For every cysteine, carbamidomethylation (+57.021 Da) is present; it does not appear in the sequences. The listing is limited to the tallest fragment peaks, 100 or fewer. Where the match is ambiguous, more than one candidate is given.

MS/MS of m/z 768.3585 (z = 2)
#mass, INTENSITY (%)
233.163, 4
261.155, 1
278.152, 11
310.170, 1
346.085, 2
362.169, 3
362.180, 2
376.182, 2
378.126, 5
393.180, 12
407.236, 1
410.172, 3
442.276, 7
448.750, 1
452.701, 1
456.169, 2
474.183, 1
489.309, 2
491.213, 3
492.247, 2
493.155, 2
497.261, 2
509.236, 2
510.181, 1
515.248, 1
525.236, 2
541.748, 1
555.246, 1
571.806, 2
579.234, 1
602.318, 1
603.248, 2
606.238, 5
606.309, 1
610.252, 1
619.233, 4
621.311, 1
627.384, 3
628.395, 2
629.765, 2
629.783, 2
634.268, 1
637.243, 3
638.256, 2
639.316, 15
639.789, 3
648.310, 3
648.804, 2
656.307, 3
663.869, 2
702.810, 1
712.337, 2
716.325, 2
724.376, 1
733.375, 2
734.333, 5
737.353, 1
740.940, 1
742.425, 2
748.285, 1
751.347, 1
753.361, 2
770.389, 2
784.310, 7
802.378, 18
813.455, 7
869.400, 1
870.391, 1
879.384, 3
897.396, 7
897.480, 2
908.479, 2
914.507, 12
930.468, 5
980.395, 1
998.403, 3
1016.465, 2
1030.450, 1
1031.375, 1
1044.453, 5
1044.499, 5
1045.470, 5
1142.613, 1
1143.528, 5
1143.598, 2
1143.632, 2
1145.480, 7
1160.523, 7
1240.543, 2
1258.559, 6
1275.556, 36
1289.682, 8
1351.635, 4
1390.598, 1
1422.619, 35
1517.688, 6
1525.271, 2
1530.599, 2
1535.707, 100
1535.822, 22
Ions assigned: 233.163 -> a2, 261.155 -> b2, 278.152 -> y2, 346.085 -> int(DDD), 362.169 -> int(FVD), 376.182 -> b3, 378.126 -> int(FDD), 393.180 -> y3, 474.183 -> int(DDDK), 491.213 -> b4, 492.247 -> y4, 493.155 -> int(FDDD), 525.236 -> int(YFVD), 606.238 -> b5, 621.311 -> y5-18, 629.765 -> y10-17(2+), 629.783 -> b10(2+), 639.316 -> y5, 702.810 -> y11-18(2+), 716.325 -> b6-18, 734.333 -> b6, 802.378 -> y6, 869.400 -> a7, 879.384 -> b7-18, 897.396 -> b7, 930.468 -> y7, 1016.465 -> a8, 1044.453 -> b8, 1143.528 -> b9, 1160.523 -> y9, 1240.543 -> b10-18, 1258.559 -> b10, 1275.556 -> y10, 1422.619 -> y11, 1535.707 -> parent
Top hit: LFDDDKYFVDMK (very high, 99%)
Formula: C71H102N14O22S; Calculated monoisotopic mass: 1534.7014 Da; Mass error: +0.7 ppm; Share of listed intensity explained: 63%; Bond coverage: 10 of 11; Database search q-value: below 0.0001; Order not fixed by the main ion series: M11-K12

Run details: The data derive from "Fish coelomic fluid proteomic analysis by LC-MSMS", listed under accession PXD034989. Enzyme used for proteolysis: trypsin. Measured on timsTOF Pro.